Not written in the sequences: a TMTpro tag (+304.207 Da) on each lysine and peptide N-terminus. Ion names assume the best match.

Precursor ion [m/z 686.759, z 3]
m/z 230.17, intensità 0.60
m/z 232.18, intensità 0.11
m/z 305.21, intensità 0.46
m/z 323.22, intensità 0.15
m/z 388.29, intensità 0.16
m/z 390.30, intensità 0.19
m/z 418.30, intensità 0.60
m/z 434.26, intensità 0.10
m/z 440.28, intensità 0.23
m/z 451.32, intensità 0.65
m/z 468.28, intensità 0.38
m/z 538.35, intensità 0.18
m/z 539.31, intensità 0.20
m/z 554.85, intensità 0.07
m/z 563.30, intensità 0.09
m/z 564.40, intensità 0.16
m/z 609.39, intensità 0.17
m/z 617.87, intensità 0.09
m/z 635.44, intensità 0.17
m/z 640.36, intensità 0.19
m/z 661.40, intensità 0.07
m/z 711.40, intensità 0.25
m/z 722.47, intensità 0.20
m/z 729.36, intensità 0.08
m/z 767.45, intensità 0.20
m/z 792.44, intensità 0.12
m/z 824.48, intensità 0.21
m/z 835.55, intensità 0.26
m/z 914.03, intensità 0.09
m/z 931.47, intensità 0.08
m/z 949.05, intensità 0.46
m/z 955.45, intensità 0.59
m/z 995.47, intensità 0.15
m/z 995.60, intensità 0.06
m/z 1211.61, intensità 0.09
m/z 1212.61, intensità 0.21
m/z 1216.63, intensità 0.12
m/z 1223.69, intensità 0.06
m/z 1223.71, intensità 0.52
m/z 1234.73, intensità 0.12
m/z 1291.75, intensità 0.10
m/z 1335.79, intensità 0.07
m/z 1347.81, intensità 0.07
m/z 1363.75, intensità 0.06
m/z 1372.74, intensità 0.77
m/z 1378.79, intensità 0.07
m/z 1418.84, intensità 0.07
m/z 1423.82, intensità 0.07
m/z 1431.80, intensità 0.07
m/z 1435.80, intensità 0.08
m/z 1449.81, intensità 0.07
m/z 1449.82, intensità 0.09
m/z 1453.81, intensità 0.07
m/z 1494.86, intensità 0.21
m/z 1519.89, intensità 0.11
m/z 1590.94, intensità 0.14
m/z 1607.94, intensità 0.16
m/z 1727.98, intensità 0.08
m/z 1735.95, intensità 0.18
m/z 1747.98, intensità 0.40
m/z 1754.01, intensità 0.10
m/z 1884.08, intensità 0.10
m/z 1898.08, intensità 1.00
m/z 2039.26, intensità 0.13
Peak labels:
451.32,y1+
564.40,y2+
635.44,y3+
722.47,y4+
835.55,y5+
434.26,b1+
563.30,b2+
995.60,b3+
554.85,b4++
1223.71,b5+
1423.82,b7+
1494.86,b8+
1607.94,b9+
305.21,intact tag
Assignment: EEKIDLSAIK
Conf.: 99%
Other candidates: none found
Modified residues: only the fixed ones
Elemental formula: C74[13C]21H163N15[15N]6O27
Calculated monoisotopic mass: 2057.2554 Da
Source protein: Myosin light chain 1/3, skeletal muscle isoform (Myl1, P05977)
Neutral mass: 2057.255 Da
Stretches of unproven order: none

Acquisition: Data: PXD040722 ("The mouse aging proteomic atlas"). The sample was prepared from Mus musculus. Sample details: strain: C57BL/6J; genotype: wild type; mixed in run: ages 6, 15, 24 and 30 months. Digestion was done with trypsin. The measurements were made on Orbitrap Fusion Lumos.